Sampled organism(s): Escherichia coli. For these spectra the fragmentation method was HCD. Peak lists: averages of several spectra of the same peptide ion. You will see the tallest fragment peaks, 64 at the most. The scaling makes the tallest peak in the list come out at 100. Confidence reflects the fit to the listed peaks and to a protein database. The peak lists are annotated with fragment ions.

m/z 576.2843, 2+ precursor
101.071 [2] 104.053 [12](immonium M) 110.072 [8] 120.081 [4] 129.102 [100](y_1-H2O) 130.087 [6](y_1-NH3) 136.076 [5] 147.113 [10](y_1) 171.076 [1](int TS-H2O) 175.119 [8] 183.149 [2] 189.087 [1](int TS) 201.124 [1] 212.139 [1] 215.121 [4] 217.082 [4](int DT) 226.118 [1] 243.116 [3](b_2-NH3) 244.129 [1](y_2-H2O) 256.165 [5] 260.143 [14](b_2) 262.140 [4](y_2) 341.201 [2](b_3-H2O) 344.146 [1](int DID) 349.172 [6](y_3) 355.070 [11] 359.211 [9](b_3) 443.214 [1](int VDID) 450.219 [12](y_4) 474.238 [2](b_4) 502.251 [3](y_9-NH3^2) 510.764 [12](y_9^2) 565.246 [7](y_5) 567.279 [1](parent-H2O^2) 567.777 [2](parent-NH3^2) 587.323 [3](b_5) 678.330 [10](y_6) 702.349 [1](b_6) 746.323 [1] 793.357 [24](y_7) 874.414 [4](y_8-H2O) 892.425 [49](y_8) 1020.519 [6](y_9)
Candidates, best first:
1. MKVDIDTSDK (0.99)
Modifications: none
Source protein: PFL-like enzyme TdcE (tdcE, P42632)
Residues whose order the peaks leave open: none